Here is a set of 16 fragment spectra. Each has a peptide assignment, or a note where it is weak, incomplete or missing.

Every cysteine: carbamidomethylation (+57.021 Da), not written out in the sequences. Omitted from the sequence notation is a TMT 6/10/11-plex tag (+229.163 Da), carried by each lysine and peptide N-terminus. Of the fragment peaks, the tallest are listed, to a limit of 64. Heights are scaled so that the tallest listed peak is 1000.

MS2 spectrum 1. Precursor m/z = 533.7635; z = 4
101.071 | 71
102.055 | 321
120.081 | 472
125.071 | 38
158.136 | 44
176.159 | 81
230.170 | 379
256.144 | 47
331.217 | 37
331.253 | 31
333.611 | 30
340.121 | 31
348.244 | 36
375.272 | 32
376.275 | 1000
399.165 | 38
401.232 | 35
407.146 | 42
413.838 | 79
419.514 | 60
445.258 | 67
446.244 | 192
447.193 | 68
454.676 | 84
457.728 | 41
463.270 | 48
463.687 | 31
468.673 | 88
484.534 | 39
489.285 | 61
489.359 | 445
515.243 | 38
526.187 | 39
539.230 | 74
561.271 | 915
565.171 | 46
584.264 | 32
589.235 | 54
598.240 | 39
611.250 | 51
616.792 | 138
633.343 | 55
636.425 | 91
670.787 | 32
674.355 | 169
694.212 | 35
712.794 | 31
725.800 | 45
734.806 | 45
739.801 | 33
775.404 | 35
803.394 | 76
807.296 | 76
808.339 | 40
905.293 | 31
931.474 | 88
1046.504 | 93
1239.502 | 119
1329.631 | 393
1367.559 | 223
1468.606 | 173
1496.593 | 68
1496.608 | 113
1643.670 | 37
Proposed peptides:
#1 TDDIEPWDQEFLK plus a calcium ion in place of two protons (+37.947 Da), site not determined - 90%
What each peak is: 376.275 is y1, 489.359 is y2, 636.425 is y3, 1046.504 is y6, 616.792 is y7^2, 1329.631 is y8, 331.217 is b1, 446.244 is b2, 561.271 is b3, 674.355 is b4, 803.394 is b5, 1239.502 is b8, 1367.559 is b9, 1496.608 is b10, 1643.670 is b11, 515.243 is y6-17^2, 775.404 is a5, 1468.606 is a10, 565.171 is PWD[+37.9469]Q internal, 694.212 is PWD[+37.9469]QE internal, 101.071 is imm. Q, 102.055 is imm. E, 120.081 is imm. F, 230.170 is tag ion

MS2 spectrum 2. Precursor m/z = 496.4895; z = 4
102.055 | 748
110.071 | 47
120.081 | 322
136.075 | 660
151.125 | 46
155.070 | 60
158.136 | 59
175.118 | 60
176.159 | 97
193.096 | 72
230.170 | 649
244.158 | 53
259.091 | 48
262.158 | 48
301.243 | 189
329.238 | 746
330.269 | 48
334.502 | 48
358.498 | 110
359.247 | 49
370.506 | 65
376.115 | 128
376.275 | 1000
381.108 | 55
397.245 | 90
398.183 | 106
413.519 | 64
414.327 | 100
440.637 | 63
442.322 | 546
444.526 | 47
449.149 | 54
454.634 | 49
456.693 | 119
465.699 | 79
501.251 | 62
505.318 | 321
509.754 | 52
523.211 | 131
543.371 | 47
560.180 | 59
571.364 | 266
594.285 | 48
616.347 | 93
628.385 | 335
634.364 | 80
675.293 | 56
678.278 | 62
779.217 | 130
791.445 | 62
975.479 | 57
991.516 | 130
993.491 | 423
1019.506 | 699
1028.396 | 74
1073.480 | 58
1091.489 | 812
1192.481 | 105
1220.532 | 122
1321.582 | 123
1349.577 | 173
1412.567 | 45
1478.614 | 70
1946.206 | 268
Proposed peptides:
#1 VLEGYFDEEEEK plus a calcium ion in place of two protons (+37.947 Da), site not determined - 90%
What each peak is: 376.275 is y1, 505.318 is y2, 634.364 is y3, 523.211 is y6^2, 1192.481 is y7, 678.278 is y8^2, 1412.567 is y9, 329.238 is b1, 442.322 is b2, 571.364 is b3, 628.385 is b4, 791.445 is b5, 1091.489 is b7, 1220.532 is b8, 1349.577 is b9, 1478.614 is b10, 359.247 is y1-17, 244.158 is y2-18^2, 616.347 is y3-18, 1028.396 is y6-17, 1073.480 is b7-18, 301.243 is a1, 414.327 is a2, 543.371 is a3, 1321.582 is a9, 259.091 is EE internal, 102.055 is imm. E, 120.081 is imm. F, 136.075 is imm. Y, 230.170 is tag ion

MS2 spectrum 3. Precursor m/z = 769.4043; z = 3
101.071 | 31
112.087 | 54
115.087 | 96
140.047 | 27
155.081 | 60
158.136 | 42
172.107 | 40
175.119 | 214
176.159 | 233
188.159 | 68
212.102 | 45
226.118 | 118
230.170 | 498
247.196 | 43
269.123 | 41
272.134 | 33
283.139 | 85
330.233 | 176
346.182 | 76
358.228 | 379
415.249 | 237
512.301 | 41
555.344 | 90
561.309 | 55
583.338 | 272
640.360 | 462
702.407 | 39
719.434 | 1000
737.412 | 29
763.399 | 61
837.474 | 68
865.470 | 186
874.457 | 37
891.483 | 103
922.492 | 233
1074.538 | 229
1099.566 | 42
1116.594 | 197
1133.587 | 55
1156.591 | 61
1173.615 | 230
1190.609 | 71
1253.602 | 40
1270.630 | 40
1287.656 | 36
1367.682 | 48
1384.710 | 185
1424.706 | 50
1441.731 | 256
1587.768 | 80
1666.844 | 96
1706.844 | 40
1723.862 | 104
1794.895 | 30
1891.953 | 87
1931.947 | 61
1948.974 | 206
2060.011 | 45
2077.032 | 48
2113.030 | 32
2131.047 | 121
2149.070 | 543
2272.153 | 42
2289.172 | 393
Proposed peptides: not identified

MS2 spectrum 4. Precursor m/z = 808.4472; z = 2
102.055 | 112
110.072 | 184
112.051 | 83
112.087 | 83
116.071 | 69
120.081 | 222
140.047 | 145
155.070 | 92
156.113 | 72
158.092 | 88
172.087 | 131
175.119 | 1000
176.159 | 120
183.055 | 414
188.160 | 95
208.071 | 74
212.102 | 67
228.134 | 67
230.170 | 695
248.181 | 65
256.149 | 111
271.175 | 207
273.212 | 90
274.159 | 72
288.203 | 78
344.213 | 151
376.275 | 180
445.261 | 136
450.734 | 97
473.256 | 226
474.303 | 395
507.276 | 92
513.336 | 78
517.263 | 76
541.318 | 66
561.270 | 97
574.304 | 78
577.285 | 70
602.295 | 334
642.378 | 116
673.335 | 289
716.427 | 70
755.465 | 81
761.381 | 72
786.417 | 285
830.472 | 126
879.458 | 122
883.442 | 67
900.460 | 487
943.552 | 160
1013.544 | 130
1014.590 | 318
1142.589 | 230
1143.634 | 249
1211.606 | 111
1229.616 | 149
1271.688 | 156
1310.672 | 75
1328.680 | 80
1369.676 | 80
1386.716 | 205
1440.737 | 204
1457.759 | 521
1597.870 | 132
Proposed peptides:
#1 NQ[+0.9840]EALNLESVLR - 60%
#2 N[+0.9840]QEALNLESVLR - 40%
What each peak is for the first candidate: 175.119 is y1, 288.203 is y2, 474.303 is y4, 716.427 is y6, 830.472 is y7, 943.552 is y8, 1014.590 is y9, 1143.634 is y10, 344.213 is b1, 473.256 is b2, 602.295 is b3, 673.335 is b4, 786.417 is b5, 900.460 is b6, 1013.544 is b7, 1142.589 is b8, 1229.616 is b9, 1328.680 is b10, 158.092 is y1-17, 271.175 is y2-17, 883.442 is b6-17, 1211.606 is b9-18, 1310.672 is b10-18, 445.261 is a2, 574.304 is a3, 228.134 is LN internal, 102.055 is imm. E, 112.087 is imm. R-17, 230.170 is tag ion

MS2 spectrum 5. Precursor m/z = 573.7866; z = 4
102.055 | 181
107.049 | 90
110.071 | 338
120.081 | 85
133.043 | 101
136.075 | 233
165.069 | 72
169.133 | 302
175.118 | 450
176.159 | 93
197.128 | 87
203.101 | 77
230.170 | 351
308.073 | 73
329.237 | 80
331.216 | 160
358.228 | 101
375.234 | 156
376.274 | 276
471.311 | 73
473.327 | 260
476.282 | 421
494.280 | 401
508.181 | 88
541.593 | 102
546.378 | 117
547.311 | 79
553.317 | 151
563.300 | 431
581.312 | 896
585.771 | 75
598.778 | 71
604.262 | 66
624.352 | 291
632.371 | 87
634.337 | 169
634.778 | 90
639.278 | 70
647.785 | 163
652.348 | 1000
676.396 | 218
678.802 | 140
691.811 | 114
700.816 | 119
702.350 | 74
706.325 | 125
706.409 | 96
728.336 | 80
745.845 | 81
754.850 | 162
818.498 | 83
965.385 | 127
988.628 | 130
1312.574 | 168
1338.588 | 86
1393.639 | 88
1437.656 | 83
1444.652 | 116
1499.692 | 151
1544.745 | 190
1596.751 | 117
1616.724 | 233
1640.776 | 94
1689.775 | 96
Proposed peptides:
#1 TYSAPVTETAGVGDTVTTVR and a calcium ion in place of two protons (+37.947 Da), position not fixed by the fragments - 40%
What each peak is: 175.118 is y1, 375.234 is y3, 476.282 is y4, 676.396 is y6, 1444.652 is y14, 1640.776 is y16, 331.216 is b1, 494.280 is b2, 581.312 is b3, 652.348 is b4, 1616.724 is b14, 563.300 is b3-18, 634.337 is b4-18, 553.317 is a3, 624.352 is a4, 169.133 is PV-28 internal, 197.128 is PV internal, 203.101 is TT internal, 136.075 is imm. Y, 230.170 is tag ion

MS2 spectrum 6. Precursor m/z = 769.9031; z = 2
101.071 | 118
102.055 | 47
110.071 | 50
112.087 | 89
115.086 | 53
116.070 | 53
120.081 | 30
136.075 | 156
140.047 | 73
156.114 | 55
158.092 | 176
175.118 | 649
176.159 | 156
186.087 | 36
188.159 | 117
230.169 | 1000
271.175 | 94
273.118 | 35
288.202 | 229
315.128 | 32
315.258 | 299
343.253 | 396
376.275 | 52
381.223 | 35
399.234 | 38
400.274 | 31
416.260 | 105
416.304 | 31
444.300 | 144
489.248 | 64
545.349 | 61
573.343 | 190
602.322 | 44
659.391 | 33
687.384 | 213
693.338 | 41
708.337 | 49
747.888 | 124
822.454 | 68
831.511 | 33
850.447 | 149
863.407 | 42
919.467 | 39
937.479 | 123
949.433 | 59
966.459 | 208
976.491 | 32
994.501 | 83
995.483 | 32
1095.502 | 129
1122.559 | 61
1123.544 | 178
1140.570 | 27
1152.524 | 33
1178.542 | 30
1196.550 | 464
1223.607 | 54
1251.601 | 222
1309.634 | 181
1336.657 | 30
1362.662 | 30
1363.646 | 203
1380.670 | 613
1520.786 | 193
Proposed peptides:
#1 LTENYSGQ[+0.9840]QLR - 95%
Modifications: deamidation on Q8; Chemical formula: C63[13C]4H108N17[15N]O23; Intensity explained: 70%; Backbone bonds with an ion: 10 of 10
What each peak is: 175.118 is y1, 288.202 is y2, 416.260 is y3, 602.322 is y5, 966.459 is y8, 1095.502 is y9, 1196.550 is y10, 343.253 is b1, 444.300 is b2, 573.343 is b3, 687.384 is b4, 850.447 is b5, 937.479 is b6, 994.501 is b7, 1123.544 is b8, 1251.601 is b9, 158.092 is y1-17, 271.175 is y2-17, 399.234 is y3-17, 949.433 is y8-17, 1178.542 is y10-18, 919.467 is b6-18, 976.491 is b7-18, 315.258 is a1, 416.304 is a2, 545.349 is a3, 659.391 is a4, 822.454 is a5, 1223.607 is a9, 315.128 is GQ[+0.9840]Q internal, 101.071 is imm. Q, 102.055 is imm. E, 112.087 is imm. R-17, 136.075 is imm. Y, 230.169 is tag ion

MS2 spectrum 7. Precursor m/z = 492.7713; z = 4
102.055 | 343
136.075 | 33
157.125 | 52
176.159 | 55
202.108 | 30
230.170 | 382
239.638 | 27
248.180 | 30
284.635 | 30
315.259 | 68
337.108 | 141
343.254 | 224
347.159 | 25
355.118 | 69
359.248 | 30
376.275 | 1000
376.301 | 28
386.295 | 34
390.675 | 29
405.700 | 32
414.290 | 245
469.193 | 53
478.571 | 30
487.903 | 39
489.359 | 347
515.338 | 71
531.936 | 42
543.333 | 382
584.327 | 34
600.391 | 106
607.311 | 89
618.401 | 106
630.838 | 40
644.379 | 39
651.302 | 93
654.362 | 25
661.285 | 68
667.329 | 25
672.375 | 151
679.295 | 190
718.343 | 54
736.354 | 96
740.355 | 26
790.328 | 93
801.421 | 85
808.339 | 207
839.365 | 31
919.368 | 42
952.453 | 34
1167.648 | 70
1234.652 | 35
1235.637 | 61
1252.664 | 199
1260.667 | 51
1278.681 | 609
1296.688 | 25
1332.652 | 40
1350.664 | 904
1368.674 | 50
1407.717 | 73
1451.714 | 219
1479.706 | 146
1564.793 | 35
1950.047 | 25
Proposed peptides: not identified

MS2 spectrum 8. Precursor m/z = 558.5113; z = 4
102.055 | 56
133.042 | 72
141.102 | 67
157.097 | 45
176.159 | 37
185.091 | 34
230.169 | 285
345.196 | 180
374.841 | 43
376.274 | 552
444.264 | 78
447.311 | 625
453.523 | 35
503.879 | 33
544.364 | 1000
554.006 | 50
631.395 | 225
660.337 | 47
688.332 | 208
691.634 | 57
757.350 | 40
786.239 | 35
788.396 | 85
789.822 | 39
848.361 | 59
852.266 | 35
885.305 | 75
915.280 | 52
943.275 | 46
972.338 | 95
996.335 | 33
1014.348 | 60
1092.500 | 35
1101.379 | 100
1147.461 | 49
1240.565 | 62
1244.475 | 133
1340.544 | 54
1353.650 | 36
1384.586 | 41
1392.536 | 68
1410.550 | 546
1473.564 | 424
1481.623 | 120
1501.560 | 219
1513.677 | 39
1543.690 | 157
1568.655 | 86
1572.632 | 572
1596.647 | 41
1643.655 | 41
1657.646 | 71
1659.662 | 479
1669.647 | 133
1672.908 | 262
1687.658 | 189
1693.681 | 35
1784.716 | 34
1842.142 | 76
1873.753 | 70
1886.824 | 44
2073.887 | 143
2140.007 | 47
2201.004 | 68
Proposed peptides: unidentified

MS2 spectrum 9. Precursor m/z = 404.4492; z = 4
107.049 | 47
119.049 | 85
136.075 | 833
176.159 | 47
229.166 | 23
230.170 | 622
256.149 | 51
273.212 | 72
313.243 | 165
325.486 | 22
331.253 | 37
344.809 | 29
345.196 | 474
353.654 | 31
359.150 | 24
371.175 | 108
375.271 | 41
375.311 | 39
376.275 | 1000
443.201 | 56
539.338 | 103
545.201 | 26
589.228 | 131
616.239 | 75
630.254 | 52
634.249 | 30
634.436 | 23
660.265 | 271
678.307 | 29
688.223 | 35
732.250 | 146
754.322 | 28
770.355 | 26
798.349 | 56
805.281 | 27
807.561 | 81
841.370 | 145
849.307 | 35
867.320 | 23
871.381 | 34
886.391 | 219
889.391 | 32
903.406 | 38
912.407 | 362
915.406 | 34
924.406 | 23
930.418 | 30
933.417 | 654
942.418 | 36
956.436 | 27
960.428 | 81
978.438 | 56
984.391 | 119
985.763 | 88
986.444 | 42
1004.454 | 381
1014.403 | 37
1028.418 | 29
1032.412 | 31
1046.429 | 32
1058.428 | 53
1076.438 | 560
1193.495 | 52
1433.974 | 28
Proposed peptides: no reliable match

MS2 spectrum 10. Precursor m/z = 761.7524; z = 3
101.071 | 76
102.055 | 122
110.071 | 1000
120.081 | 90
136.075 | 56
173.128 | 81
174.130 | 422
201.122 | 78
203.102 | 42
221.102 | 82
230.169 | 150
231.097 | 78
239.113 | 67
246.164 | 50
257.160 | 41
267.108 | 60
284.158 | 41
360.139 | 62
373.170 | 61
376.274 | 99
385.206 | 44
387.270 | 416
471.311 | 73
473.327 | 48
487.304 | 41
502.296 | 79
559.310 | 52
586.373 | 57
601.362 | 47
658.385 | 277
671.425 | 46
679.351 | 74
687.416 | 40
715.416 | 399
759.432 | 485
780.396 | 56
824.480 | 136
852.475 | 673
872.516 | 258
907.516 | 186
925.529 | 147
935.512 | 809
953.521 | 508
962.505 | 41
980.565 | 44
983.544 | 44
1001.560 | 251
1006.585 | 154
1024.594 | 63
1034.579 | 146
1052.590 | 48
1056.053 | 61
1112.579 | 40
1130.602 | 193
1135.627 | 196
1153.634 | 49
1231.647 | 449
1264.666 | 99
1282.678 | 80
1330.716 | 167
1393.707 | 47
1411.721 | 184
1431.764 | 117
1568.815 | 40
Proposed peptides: no confident match

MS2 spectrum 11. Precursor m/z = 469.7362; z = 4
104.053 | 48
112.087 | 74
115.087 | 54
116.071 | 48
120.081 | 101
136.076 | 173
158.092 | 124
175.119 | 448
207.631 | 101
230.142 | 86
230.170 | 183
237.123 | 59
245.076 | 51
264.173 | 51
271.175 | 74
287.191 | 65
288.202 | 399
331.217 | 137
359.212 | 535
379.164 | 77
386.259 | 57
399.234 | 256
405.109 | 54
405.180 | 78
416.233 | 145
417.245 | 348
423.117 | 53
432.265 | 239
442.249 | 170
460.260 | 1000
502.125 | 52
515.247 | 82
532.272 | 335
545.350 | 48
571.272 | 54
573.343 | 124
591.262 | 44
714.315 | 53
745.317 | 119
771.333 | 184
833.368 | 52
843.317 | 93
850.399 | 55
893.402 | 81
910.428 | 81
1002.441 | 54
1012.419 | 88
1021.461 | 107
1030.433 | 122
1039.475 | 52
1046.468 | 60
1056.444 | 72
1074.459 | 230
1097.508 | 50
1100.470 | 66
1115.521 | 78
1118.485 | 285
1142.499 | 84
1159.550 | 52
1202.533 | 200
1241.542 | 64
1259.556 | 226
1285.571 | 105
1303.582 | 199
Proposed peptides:
#1 ETITYENLIDELR with a calcium ion in place of two protons (+37.947 Da); the site is not settled - 90%
What each peak is: 175.119 is y1, 288.202 is y2, 417.245 is y3, 532.272 is y4, 1039.475 is y8, 1202.533 is y9, 1303.582 is y10, 359.212 is b1, 460.260 is b2, 573.343 is b3, 1118.485 is b7, 158.092 is y1-17, 271.175 is y2-17, 399.234 is y3-18, 515.247 is y4-17, 1021.461 is y8-18, 1285.571 is y10-18, 442.249 is b2-18, 1100.470 is b7-18, 331.217 is a1, 432.265 is a2, 545.350 is a3, 245.076 is DE internal, 112.087 is imm. R-17, 136.076 is imm. Y, 230.170 is tag ion

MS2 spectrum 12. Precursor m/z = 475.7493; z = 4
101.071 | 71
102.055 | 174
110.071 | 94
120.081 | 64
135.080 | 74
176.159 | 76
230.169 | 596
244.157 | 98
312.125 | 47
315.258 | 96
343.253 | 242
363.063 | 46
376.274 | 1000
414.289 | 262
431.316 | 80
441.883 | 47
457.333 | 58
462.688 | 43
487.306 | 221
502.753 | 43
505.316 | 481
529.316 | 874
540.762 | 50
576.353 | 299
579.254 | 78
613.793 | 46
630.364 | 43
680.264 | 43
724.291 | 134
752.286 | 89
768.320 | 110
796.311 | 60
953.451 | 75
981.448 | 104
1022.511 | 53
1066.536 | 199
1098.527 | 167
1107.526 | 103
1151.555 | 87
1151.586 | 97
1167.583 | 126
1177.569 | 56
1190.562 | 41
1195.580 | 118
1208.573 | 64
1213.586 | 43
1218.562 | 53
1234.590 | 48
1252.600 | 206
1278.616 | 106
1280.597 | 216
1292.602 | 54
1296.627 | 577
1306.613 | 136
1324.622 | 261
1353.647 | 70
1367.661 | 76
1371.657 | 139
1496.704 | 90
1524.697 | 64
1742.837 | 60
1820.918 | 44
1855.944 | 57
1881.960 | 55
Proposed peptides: unknown

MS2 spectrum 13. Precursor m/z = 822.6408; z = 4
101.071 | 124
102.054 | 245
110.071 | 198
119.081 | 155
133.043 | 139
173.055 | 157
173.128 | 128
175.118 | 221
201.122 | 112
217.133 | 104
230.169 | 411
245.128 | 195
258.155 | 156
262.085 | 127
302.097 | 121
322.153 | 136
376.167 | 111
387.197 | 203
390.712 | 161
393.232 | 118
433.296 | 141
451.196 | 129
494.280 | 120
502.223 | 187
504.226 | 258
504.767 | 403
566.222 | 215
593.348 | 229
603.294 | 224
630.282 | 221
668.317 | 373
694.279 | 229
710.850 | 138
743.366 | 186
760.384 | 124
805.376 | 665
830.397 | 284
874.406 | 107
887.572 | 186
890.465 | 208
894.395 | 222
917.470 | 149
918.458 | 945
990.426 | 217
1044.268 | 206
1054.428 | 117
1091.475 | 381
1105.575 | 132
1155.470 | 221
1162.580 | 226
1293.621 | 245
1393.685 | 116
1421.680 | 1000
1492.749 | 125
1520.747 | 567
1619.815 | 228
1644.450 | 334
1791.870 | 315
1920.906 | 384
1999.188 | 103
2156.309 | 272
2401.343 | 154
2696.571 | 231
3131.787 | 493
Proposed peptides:
#1 GHEN[+0.9840]HIPFMQVVGDELVTCSLQDEM[+15.9949]R - 95%
Modifications: deamidation on N4 and oxidation on M25; Chemical formula: C136[13C]4H220N37[15N]O47S3; Intensity explained: 74%; Backbone bonds with an ion: 18 of 25
What each peak is: 175.118 is y1, 322.153 is y2, 451.196 is y3, 566.222 is y4, 694.279 is y5, 894.395 is y7, 1054.428 is y8, 1155.470 is y9, 668.317 is b4, 805.376 is b5, 918.458 is b6, 1162.580 is b8, 1293.621 is b9, 1421.680 is b10, 1520.747 is b11, 1619.815 is b12, 1791.870 is b14, 1920.906 is b15, 258.155 is y2-64, 387.197 is y3-64, 502.223 is y4-64, 630.282 is y5-64, 743.366 is y6-64, 830.397 is y7-64, 990.426 is y8-64, 1091.475 is y9-64, 890.465 is a6, 1393.685 is a10, 1492.749 is a11, 173.055 is GD internal, 173.128 is VT-28 internal, 201.122 is VT internal, 217.133 is PF-28 internal, 245.128 is PF internal, 262.085 is TC internal, 302.097 is GDE internal, 376.167 is PFM internal, 504.226 is PFMQ internal, 603.294 is PFMQV internal, 101.071 is imm. Q, 102.054 is imm. E, 110.071 is imm. H, 133.043 is imm. C(cam), 230.169 is tag ion

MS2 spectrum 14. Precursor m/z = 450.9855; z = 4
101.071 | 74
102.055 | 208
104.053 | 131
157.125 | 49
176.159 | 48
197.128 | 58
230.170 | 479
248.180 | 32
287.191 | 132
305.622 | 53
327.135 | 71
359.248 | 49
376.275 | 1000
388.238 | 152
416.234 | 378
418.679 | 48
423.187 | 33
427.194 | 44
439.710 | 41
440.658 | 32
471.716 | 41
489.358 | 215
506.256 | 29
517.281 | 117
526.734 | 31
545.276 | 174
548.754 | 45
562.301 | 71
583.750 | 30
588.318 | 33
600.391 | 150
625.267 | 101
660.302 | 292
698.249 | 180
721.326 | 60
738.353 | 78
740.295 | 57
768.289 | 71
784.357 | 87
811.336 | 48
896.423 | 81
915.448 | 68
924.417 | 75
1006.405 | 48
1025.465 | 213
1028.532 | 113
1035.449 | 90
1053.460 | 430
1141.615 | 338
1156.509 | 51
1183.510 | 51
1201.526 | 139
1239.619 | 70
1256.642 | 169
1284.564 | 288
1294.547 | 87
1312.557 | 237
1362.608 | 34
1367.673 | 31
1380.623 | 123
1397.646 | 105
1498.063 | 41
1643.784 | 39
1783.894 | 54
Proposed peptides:
#1 GEEDLLEMQIK, carrying a potassium ion in place of a proton (+37.956 Da) at an undetermined site - 90%
What each peak is: 376.275 is y1, 489.358 is y2, 915.448 is y5, 1028.532 is y6, 1141.615 is y7, 1256.642 is y8, 287.191 is b1, 416.234 is b2, 545.276 is b3, 660.302 is b4, 1053.460 is b7, 1312.557 is b9, 359.248 is y1-17, 600.391 is y3-17, 506.256 is y6-17^2, 562.301 is y7-18^2, 1239.619 is y8-17, 1367.673 is y9-18, 1035.449 is b7-18, 1294.547 is b9-18, 388.238 is a2, 517.281 is a3, 1025.465 is a7, 1284.564 is a9, 101.071 is imm. Q, 102.055 is imm. E, 104.053 is imm. M, 230.170 is tag ion

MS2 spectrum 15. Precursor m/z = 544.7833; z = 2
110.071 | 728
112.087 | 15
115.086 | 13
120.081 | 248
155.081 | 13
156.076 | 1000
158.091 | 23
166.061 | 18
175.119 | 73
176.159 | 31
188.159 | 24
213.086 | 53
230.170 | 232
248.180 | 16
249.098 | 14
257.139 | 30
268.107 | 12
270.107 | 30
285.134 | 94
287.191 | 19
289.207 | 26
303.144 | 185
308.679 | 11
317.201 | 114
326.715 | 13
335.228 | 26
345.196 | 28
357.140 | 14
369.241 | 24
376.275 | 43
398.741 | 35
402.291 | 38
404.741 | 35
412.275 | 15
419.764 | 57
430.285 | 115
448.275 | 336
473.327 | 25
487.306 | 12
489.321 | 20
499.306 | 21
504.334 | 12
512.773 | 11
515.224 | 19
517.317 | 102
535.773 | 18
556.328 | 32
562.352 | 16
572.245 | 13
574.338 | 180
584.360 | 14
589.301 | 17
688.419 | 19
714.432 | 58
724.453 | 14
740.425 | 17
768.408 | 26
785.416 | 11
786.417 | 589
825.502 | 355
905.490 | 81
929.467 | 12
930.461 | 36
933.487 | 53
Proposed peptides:
#1 SLSGPDFH - 98%
Modifications: only the fixed ones; Chemical formula: C46[13C]4H74N11[15N]O15; Intensity explained: 73%; Backbone bonds with an ion: 6 of 7; Peptide ends: one end was not made by the enzyme
What each peak is: 156.076 is y1, 303.144 is y2, 515.224 is y4, 572.245 is y5, 317.201 is b1, 430.285 is b2, 517.317 is b3, 574.338 is b4, 786.417 is b6, 933.487 is b7, 285.134 is y2-18, 412.275 is b2-18, 499.306 is b3-18, 556.328 is b4-18, 768.408 is b6-18, 289.207 is a1, 402.291 is a2, 489.321 is a3, 905.490 is a7, 535.773 is precursor-18^2, 155.081 is GP internal, 213.086 is PD internal, 270.107 is GPD internal, 357.140 is SGPD internal, 110.071 is imm. H, 120.081 is imm. F, 230.170 is tag ion

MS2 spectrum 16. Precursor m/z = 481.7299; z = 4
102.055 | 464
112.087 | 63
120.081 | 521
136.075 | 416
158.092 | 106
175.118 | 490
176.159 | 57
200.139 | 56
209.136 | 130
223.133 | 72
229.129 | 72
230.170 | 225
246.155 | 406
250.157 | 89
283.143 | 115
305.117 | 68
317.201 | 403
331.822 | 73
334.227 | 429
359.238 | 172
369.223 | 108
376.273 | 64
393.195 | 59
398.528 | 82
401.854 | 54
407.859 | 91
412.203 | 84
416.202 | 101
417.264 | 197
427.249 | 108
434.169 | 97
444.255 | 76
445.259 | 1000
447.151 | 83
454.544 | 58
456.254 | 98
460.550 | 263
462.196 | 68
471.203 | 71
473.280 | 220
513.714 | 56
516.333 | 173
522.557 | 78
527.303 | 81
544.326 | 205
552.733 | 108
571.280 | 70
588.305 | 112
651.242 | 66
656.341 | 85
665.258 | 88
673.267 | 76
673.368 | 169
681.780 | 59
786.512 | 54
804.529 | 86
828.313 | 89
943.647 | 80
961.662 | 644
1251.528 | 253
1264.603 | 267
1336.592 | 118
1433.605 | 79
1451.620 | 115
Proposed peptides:
#1 SQVEFYLSDDNLAR + a calcium ion in place of two protons (+37.947 Da) (site open) - 90%
What each peak is: 175.118 is y1, 246.155 is y2, 359.238 is y3, 473.280 is y4, 588.305 is y5, 828.313 is y7, 471.203 is y8^2, 552.733 is y9^2, 1251.528 is y10, 317.201 is b1, 445.259 is b2, 544.326 is b3, 673.368 is b4, 1336.592 is b9, 1451.620 is b10, 158.092 is y1-17, 229.129 is y2-17, 456.254 is y4-17, 571.280 is y5-17, 462.196 is y8-18^2, 681.780 is y11-18^2, 427.249 is b2-18, 527.303 is b3-17, 656.341 is b4-17, 1433.605 is b10-18, 417.264 is a2, 516.333 is a3, 102.055 is imm. E, 112.087 is imm. R-17, 120.081 is imm. F, 136.075 is imm. Y, 230.170 is tag ion

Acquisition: The sample is from Nematostella vectensis. Peptides were produced with trypsin as the protease. The instrument in this experiment was Q Exactive.